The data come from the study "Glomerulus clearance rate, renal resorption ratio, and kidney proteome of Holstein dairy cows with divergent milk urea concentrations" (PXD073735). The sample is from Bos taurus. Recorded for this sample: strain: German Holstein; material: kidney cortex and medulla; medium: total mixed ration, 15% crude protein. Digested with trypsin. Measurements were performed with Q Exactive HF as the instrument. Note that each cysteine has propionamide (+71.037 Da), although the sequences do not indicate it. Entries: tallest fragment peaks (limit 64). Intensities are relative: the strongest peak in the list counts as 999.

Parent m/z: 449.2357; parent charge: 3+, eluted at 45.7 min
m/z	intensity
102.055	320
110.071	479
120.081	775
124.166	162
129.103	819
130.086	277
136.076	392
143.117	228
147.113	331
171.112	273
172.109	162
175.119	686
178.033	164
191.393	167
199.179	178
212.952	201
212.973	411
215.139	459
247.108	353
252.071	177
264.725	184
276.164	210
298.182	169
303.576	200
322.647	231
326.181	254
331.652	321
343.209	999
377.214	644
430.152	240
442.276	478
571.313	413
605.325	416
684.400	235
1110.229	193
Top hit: HYM[Oxidation]ITLEVPAR
Confidence in the match: 0.99
Lower-ranked matches: none found
Modified residues: oxidation on M3
Calculated monoisotopic mass: 1344.6860 Da
Explained intensity: 46%
Bonds covered: 5 of 10
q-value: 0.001
Source protein: Mitochondrial chaperone BCS1 (BCS1L, Q5E9H5)
Location: 46-56
Protein's organism: Bos taurus
Measured neutral mass: 1344.685 Da
Residues the ladder does not order: H1-T5, P9-A10
Peak assignments: 343.209 is y_3, 175.119 is y_1, 110.071 is imm H, 442.276 is y_4, 215.139 is internal IT, 571.313 is y_5, 136.076 is imm Y, 331.652 is b_5(2+), 102.055 is imm E, 326.181 is y_3-17, 430.152 is b_3-18, 684.400 is y_6, 322.647 is b_5-18(2+), 172.109 is y_3(2+)